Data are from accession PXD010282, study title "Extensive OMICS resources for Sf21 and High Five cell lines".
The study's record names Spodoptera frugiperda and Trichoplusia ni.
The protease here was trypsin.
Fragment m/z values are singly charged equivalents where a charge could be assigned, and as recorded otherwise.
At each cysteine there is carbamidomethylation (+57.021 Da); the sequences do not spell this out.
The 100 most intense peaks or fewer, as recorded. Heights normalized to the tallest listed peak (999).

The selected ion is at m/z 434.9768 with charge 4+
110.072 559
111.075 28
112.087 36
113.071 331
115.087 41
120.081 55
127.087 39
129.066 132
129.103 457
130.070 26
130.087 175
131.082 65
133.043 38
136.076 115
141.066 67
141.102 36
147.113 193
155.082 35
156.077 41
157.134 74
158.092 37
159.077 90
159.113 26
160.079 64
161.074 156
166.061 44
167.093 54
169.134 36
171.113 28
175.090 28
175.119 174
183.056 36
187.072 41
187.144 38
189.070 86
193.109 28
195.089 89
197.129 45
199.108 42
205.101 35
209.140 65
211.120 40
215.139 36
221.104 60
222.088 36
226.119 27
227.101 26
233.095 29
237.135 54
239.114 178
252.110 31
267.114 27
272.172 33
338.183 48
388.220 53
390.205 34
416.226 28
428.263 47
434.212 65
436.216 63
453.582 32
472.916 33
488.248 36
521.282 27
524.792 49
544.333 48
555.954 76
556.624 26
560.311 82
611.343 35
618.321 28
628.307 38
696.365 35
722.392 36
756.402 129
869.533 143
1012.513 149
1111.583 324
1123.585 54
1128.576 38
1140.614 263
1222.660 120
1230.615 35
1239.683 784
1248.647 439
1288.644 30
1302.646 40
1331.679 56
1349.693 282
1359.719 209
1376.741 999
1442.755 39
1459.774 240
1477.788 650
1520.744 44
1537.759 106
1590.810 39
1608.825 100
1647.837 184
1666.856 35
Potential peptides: {"AGMTHVVREPDRPGSK": "99%"}
Mods: none | Mass error: -0.4 ppm | Backbone bonds with an ion: 9 of 15 | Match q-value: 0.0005 | Measured neutral mass: 1735.878 Da
Assignments: immonium H = 110.072; immonium H isotope = 111.075; immonium R-NH3 = 112.087; int PG-CO = 127.087; b2 = 129.066; y1-H2O = 129.103; b2 isotope = 130.070; y1-NH3 = 130.087; y1 = 147.113; int PG = 155.082; int GM-CO = 161.074; int GM = 189.070; int EP-CO = 199.108; int MT-CO = 205.101; int HV-CO = 209.140; int TH-CO = 211.120; int TH-H2O = 221.104; int EP = 227.101; int MT = 233.095; int HV = 237.135; int TH = 239.114; int THV = 338.183; y4 = 388.220; y15+++ = 555.954; y11-H2O++ = 611.343; y7 = 756.402; y10-NH3 = 1123.585; y10 = 1140.614; y11-NH3 = 1222.660; y11 = 1239.683; y12-NH3 = 1359.719; y12 = 1376.741; y13-H2O = 1459.774; y13 = 1477.788; y14 = 1608.825; y15-H2O = 1647.837